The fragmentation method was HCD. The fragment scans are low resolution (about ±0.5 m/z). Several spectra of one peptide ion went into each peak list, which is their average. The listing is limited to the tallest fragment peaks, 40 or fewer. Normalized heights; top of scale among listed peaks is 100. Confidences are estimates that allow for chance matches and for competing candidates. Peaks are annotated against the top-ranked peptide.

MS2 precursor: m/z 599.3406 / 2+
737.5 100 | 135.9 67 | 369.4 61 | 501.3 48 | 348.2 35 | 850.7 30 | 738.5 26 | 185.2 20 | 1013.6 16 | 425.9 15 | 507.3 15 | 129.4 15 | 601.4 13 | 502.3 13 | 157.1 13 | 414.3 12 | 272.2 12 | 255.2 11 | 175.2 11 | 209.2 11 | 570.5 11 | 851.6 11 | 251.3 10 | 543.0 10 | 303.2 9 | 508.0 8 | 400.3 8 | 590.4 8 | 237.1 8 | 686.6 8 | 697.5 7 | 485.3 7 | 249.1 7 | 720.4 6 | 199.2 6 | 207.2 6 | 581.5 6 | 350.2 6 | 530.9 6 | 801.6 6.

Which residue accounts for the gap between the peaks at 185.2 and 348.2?
The residue matching the gap of 163.0 is tyrosine (Y), residue mass 163.1.

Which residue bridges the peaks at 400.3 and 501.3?
A difference of 101.0 is observed; it matches threonine (T), residue mass 101.0.

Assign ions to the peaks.
y1 = 175.2; y2 = 272.2; y3 = 400.3; y4 = 501.3; y6 = 737.5; y6(2+) = 369.4; y7 = 850.7; y7(2+) = 425.9; y8 = 1013.6; y8(2+) = 507.3; y9(2+) = 543.0; b2 = 185.2; b3 = 348.2; b6 = 697.5; y2-NH3 = 255.2; y6-NH3 = 720.4; a2 or y1-H2O = 157.1; parent-H2O(2+) = 590.4; y4 M+1 = 502.3; y6 M+1 = 738.5; y7 M+1 = 851.6

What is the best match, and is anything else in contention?
LAYLHVTQPR, probability 99%